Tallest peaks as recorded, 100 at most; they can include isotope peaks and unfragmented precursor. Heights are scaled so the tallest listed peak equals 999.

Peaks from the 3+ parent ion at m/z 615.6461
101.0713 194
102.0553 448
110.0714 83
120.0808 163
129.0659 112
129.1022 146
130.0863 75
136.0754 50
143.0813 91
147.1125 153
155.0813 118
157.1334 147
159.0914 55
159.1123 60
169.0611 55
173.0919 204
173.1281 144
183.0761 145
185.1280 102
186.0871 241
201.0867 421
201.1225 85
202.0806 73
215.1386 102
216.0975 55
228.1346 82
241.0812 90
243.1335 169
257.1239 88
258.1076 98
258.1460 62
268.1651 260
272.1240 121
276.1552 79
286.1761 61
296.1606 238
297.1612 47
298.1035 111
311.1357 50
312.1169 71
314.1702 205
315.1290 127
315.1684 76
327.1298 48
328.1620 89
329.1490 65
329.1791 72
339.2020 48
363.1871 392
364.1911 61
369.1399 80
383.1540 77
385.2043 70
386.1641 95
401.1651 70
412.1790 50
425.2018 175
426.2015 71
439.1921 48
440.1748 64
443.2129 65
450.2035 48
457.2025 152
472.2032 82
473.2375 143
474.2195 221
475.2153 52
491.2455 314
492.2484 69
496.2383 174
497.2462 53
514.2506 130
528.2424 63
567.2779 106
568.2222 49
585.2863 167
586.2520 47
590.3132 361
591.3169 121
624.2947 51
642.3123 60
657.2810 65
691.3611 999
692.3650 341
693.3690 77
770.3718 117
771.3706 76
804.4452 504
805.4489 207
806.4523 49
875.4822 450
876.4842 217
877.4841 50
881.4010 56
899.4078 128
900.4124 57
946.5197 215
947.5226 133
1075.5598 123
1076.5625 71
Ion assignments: 147.1125 y1 +K | 276.1552 y2 +E | 363.1871 y3 +S | 491.2455 y4 +Q | 590.3132 y5 +V | 691.3611 y6 +T | 804.4452 y7 +I | 875.4822 y8 +A | 946.5197 y9 +A | 1075.5598 y10 +E | 201.0867 b2 +EA | 314.1702 b3 +I | 443.2129 b4 +E | 514.2506 b5 +A | 585.2863 b6 +A | 642.3123 b7 +G | 770.3718 b8 +Q | 899.4078 b9 +E | 129.1022 y1-H2O | 130.0863 y1-NH3 | 258.1460 y2-H2O | 473.2375 y4-H2O | 474.2195 y4-NH3 | 183.0761 b2-H2O | 296.1606 b3-H2O | 425.2018 b4-H2O | 496.2383 b5-H2O | 567.2779 b6-H2O | 624.2947 b7-H2O | 881.4010 b9-H2O | 102.0553 a1 | 173.0919 a2 | 286.1761 a3 | 129.0659 internal-AG | 143.0813 internal-AA | 157.1334 internal-AI-CO | 173.1281 internal-TV-CO | 185.1280 internal-AI | 186.0871 internal-GQ | 201.1225 internal-TV | 215.1386 internal-IT | 216.0975 internal-QS | 228.1346 internal-VQ | 243.1335 internal-IE | 257.1239 internal-AGQ | 258.1076 internal-QE | 272.1240 internal-EAA | 315.1290 internal-GQE | 315.1684 internal-VQS | 328.1620 internal-AAGQ | 329.1791 internal-TVQ | 385.2043 internal-AIEA | 386.1641 internal-AGQE | 101.0713 imm. Q | 297.1612 b3-H2O 13C | 364.1911 y3 13C | 426.2015 b4-H2O 13C | 492.2484 y4 13C | 497.2462 b5-H2O 13C | 591.3169 y5 13C | 692.3650 y6 13C | 693.3690 y6 13C2 | 771.3706 b8 13C | 805.4489 y7 13C | 806.4523 y7 13C2 | 876.4842 y8 13C | 877.4841 y8 13C2 | 900.4124 b9 13C | 947.5226 y9 13C | 1076.5625 y10 13C
Plausible peptides: {"EAIEAAGQEAAITVQSEK": "99%"}
Elemental formula: C77H129N21O31; Calculated mass: 1843.9163 Da; Precursor mass error: +0.1 ppm; Explained intensity: 83%; Cleavages seen: 16 of 17; Protein: Nucleolar protein 56 (Nop56, Q8IGT5); Species: Drosophila melanogaster; Precursor neutral mass: 1843.916 Da; Residues the ladder does not order: E1-A2

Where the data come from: Sample source (organism): Drosophila melanogaster. Proteins were digested with trypsin. How were the spectra acquired? On Q Exactive, using HCD.